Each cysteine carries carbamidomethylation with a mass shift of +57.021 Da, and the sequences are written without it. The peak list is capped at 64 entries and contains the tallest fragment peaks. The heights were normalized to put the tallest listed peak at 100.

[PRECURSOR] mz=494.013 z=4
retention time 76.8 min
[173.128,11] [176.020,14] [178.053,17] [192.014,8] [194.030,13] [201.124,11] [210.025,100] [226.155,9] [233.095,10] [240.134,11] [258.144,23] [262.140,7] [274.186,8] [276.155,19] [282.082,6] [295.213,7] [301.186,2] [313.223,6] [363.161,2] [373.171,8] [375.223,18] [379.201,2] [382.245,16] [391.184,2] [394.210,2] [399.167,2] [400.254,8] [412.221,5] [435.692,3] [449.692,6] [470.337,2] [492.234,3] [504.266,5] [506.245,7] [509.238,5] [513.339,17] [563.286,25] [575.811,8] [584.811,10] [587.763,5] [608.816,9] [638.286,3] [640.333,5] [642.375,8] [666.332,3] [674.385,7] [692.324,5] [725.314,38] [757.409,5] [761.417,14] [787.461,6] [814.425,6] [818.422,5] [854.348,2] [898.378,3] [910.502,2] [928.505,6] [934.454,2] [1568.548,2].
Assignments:
276.155  y2
375.223  y3
563.286  y5
692.324  y6
934.454  y8
608.816  y11^2
666.332  y12^2
313.223  b3
400.254  b4
513.339  b5
642.375  b6
757.409  b7
379.201  b7^2
814.425  b8
584.811  b11^2
258.144  y2-H2O
394.210  y7-H2O^2
295.213  b3-H2O
382.245  b4-H2O
575.811  b11-H2O^2
412.221  internal-GPKE
Rank 1: KALSLEDGPKELEGMVEK
Conf.: very high
Lower-ranked matches: nothing close
Elemental formula: C85H145N21O30S; Share of listed intensity explained: 36%; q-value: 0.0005; From protein: Complement C5 isoform X1 (c5, A0A1S3PRG9); Taxon: Salmo salar

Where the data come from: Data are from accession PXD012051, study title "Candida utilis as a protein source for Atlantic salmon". This one is from Salmo salar. Protein cleavage by trypsin. Source instrument: Q Exactive.